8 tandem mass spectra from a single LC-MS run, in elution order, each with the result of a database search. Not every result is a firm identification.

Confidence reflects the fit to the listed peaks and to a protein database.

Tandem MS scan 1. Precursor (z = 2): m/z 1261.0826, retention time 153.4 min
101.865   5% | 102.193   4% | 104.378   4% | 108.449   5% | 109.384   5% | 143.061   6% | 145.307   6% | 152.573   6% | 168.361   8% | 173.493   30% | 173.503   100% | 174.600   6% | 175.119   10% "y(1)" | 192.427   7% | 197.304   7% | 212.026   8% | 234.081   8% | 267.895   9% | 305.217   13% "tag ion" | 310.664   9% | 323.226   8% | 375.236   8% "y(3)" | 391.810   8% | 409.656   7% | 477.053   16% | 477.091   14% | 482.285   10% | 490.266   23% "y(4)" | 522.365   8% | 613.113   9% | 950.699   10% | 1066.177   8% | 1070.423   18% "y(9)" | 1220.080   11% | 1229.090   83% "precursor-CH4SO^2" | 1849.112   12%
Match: (+304.21)-M(+15.99)TVNESEQLVSC(+57.02)SMDDTVR
Reliability: toss-up, 60%
Close rivals: something unlisted (toss-up, 40%)
Measured neutral mass: 2520.151 Da

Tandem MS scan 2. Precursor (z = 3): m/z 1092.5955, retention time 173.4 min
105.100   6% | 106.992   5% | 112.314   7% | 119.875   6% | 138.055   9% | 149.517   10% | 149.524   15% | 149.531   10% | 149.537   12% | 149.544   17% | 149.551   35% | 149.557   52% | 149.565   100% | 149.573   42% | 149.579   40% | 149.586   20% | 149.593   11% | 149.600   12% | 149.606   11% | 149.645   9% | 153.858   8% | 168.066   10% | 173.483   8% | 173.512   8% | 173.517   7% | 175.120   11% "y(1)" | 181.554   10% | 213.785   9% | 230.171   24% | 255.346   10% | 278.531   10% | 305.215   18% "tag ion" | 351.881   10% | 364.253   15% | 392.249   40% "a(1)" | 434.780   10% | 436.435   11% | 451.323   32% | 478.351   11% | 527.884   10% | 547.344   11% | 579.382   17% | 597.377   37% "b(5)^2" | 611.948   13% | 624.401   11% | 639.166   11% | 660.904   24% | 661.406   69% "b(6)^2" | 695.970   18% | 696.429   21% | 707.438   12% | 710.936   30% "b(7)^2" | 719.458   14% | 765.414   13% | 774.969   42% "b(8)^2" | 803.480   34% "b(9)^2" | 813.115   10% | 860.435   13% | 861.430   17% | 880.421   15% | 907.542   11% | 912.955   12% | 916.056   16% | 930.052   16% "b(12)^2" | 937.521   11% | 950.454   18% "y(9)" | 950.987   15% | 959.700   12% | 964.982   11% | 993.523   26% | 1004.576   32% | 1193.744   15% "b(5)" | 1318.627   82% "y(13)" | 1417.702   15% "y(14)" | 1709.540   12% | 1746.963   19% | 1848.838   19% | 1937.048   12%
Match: (+304.21)-DK(+304.21)ELVQVQGPGVVPGVDNESASSSIR
Reliability: very likely, 90%
Close rivals: none
PTMs: a TMTpro tag on the N-terminus and a TMTpro tag on K2 | Protein: Proton-activated chloride channel (Pacc1, Q9D771) | Species: Mus musculus | Measured neutral mass: 3274.765 Da | Order not shown by the fragments: D1-V5, P10-V12, P14-D17, N18-I25

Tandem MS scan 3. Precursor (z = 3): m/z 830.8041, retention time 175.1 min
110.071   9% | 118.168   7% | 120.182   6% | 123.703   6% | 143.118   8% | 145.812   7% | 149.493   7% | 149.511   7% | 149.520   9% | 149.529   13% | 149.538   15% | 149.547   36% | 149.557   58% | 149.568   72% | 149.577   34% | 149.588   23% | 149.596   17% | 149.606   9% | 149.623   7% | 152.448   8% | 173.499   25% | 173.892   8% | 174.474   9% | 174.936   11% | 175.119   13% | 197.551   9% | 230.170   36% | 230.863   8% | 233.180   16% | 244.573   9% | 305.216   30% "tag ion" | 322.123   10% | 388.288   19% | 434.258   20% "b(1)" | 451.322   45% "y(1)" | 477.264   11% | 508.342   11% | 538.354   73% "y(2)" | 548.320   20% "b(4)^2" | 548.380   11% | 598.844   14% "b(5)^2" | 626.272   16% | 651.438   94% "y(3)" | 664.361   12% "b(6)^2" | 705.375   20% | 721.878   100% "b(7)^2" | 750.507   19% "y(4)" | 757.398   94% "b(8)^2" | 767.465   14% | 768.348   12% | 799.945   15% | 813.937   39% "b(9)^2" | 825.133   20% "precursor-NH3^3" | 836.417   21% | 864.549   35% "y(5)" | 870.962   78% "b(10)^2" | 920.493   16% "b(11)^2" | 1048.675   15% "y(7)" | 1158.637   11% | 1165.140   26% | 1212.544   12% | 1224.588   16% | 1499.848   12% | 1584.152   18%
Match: (+304.21)-ENK(+304.21)DTMDAINVLSK(+304.21)
Reliability: near certain, 99%
Close rivals: none
PTMs: a TMTpro tag on the N-terminus, a TMTpro tag on K3 and a TMTpro tag on K14 | Protein: Pseudouridylate synthase 7 homolog (Pus7, Q91VU7) | Species: Mus musculus | Measured neutral mass: 2489.390 Da | Order not shown by the fragments: N2-D4

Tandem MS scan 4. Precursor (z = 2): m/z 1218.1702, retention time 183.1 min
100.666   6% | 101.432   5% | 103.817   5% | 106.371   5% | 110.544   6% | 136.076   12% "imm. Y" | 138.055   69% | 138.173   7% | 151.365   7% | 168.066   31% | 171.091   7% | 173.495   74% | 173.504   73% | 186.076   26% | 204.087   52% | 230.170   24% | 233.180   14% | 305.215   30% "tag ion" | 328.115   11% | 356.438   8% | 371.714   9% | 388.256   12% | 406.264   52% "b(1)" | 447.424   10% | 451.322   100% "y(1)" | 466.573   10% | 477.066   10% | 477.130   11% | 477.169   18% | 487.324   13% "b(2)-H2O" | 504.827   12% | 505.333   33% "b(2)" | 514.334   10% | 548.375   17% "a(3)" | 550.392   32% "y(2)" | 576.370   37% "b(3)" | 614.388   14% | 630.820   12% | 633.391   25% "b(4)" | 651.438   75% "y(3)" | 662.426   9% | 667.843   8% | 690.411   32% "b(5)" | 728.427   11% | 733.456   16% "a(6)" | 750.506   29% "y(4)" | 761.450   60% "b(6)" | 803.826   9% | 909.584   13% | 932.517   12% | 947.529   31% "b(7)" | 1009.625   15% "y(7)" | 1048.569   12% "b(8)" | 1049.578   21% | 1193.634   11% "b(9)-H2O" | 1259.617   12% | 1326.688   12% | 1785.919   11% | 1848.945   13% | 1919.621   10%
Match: (+304.21)-TVAGGAWTYNTTSAVTVK(+304.21)
Reliability: very likely, 90%
Close rivals: none
PTMs: a TMTpro tag on the N-terminus and a TMTpro tag on K18 | Protein: Large ribosomal subunit protein eL43 (Rpl37a, P61514) | Species: Mus musculus | Measured neutral mass: 2434.326 Da | Order not shown by the fragments: Y9-T11, T12-A14

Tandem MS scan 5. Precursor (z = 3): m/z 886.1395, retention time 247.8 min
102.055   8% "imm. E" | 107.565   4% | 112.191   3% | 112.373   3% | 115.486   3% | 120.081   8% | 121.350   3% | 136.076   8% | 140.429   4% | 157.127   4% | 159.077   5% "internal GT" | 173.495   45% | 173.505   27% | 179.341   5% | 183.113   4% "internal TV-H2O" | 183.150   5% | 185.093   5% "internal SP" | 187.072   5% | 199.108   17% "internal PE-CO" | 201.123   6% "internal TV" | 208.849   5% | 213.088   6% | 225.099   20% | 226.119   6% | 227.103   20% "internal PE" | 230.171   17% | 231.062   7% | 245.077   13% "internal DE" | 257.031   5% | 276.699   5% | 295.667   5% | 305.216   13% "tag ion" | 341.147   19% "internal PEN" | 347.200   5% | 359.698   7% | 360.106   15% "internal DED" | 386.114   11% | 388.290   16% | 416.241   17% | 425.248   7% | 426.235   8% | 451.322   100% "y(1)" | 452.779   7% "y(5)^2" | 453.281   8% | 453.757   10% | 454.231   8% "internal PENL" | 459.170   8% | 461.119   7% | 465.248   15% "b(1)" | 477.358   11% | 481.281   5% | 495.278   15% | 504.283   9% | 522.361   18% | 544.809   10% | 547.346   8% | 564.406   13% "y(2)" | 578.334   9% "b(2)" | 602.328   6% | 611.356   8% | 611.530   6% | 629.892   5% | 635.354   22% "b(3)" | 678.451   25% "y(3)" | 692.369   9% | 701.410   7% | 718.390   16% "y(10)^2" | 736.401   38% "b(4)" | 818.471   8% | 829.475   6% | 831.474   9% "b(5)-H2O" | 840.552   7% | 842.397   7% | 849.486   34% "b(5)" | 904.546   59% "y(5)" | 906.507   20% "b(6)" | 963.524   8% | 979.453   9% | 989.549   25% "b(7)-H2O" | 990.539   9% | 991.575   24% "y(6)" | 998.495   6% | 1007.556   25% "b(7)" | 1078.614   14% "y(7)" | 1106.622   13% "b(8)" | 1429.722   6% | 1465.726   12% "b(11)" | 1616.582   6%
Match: (+304.21)-C(+57.02)LGTLGTVDEDLSSPENLK(+304.21)
Reliability: near certain, 99%
Close rivals: none
PTMs: a TMTpro tag on the N-terminus, carbamidomethylation on C1 and a TMTpro tag on K19 | Protein: Testis-expressed protein 10 (Tex10, Q3URQ0) | Species: Mus musculus | Measured neutral mass: 2655.397 Da | Order not shown by the fragments: E10-D11, P15-E16

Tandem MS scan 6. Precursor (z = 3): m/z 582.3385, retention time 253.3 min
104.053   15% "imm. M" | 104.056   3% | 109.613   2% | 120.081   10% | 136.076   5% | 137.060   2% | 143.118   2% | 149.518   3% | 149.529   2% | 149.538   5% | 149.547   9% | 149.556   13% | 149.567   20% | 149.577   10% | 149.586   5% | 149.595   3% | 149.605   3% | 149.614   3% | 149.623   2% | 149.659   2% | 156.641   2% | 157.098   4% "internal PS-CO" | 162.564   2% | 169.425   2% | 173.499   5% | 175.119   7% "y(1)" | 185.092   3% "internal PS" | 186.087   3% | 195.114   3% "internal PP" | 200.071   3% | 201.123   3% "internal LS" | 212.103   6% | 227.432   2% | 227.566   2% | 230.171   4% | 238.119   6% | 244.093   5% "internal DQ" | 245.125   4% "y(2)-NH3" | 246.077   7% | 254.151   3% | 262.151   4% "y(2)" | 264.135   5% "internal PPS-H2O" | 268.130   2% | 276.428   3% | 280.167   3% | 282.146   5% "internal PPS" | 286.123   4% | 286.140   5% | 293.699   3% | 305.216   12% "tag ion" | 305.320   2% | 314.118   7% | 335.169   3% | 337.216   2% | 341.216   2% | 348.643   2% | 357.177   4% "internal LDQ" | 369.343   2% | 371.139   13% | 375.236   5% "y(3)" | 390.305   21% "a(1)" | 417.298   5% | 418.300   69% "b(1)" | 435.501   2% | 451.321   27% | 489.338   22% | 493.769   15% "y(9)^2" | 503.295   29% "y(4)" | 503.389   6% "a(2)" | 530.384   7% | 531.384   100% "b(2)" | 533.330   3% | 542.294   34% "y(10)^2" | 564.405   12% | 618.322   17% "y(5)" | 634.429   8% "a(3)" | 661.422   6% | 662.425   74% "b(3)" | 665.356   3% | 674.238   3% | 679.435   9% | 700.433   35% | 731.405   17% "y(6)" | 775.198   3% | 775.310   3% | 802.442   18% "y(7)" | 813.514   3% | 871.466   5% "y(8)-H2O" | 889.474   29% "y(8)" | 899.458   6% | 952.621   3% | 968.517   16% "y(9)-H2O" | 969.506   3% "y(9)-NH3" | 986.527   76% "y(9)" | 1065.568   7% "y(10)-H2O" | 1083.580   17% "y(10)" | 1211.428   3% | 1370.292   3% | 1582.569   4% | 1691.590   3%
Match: (+304.21)-IIMPPSALDQLSR
Reliability: near certain, 99%
Close rivals: none
PTMs: a TMTpro tag on the N-terminus | Protein: Ubiquitin recognition factor in ER-associated degradation protein 1 (Ufd1, P70362) | Species: Mus musculus | Measured neutral mass: 1743.994 Da | Order not shown by the fragments: none

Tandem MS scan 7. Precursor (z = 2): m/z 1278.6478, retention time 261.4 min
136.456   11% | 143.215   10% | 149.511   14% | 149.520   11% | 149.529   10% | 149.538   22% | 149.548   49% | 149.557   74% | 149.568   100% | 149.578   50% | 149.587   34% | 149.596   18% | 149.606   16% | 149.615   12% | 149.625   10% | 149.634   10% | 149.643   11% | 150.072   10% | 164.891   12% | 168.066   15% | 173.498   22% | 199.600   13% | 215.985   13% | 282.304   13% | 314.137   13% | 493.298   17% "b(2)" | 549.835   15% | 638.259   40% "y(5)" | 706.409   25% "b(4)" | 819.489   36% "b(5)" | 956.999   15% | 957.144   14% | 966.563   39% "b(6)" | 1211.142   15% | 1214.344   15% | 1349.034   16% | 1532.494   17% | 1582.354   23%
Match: (+304.21)-TSVNLFPTISVGPSVDSSC(+57.02)ER
Reliability: very likely, 90%
Close rivals: none
PTMs: a TMTpro tag on the N-terminus and carbamidomethylation on C19 | Protein: FH1/FH2 domain-containing protein 1 (Fhod1, Q6P9Q4) | Species: Mus musculus | Measured neutral mass: 2555.281 Da | Order not shown by the fragments: T1-S2, V3-N4, P7-D16, S17-R21

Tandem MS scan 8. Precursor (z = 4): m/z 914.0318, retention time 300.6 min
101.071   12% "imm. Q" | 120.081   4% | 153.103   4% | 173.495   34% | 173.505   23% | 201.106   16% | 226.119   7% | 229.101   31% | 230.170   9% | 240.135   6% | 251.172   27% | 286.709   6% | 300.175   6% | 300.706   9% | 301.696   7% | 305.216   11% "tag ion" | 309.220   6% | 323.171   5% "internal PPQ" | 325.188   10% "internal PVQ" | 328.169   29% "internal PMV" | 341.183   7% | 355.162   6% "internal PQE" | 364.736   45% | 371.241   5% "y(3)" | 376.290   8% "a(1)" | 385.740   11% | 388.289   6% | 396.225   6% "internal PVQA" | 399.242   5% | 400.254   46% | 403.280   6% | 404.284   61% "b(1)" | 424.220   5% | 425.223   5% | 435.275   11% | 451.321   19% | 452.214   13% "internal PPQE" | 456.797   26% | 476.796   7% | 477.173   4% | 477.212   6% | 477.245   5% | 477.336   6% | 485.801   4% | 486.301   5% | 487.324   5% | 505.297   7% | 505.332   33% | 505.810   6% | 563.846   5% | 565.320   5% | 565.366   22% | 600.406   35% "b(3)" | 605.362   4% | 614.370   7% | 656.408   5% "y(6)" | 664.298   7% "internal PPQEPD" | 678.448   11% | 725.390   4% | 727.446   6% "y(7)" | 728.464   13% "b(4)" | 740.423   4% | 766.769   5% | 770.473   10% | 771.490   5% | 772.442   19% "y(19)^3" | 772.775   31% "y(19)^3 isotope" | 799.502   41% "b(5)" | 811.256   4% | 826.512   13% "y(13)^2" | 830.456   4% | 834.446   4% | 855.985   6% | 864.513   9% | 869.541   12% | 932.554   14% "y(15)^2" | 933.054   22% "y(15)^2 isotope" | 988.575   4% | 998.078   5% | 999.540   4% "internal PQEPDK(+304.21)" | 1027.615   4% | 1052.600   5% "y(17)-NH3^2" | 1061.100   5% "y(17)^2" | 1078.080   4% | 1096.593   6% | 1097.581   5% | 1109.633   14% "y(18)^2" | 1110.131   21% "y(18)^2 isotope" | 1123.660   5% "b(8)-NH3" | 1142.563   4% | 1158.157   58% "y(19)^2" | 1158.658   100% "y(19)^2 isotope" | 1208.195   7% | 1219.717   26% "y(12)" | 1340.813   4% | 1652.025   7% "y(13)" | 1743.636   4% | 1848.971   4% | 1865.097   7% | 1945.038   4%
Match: (+304.21)-VPVQALPMVVPPQEPDK(+304.21)PPANLAATLPVR
Reliability: very likely, 90%
Close rivals: none
PTMs: a TMTpro tag on the N-terminus and a TMTpro tag on K17 | Protein: Ankyrin repeat domain-containing protein 17 (Ankrd17, Q99NH0) | Species: Mus musculus | Measured neutral mass: 3652.098 Da | Order not shown by the fragments: P2-V3, L6-V10, Q13-E14, P15-D16, P18-L22, A24-L26, P27-R29
Probable second peptide in the scan: (+304.21)-TVPPAVTGVTFLSGGQSEEEASINLNAINK(+304.21) (4+), giving 451.321 y(1), 505.332 b(2), 565.366 y(2), 678.448 y(3), 770.473 b(5), 869.541 b(6), 1027.615 b(8)

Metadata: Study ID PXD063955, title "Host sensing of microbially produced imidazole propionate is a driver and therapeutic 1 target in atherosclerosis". Taxon: Mus musculus. Peptides were produced with trypsin as the protease. Precursors were fragmented using HCD; instrument: Orbitrap Fusion.